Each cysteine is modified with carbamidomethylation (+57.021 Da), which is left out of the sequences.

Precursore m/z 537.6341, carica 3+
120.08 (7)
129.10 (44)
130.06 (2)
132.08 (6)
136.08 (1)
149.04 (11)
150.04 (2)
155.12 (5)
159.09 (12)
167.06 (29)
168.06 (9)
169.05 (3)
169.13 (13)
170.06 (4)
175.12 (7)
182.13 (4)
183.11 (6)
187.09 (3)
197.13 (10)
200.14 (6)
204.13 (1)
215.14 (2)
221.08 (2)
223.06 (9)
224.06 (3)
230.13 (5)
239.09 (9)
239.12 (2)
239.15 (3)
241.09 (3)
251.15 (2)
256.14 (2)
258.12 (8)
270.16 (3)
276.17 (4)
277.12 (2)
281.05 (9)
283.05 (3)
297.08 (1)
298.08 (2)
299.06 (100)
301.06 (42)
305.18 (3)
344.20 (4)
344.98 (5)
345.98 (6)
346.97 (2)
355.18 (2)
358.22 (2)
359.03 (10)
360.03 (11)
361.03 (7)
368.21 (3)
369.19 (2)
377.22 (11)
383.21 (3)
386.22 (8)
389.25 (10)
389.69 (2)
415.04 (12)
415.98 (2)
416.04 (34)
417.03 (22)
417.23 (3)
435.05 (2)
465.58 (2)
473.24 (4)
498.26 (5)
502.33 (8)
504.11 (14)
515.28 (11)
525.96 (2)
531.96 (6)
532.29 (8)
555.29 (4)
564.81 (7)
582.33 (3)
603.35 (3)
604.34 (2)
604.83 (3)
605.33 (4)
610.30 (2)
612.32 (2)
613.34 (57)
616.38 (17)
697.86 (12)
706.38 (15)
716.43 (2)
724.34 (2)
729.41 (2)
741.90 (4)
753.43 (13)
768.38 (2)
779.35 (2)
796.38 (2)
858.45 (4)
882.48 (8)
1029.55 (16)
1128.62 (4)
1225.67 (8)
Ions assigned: none
Sequences that fit: not identified
Observed mass: 1609.880 Da

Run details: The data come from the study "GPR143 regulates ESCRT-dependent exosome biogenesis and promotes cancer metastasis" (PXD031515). The sample was sourced from Homo sapiens. Analysis was carried out on Q Exactive.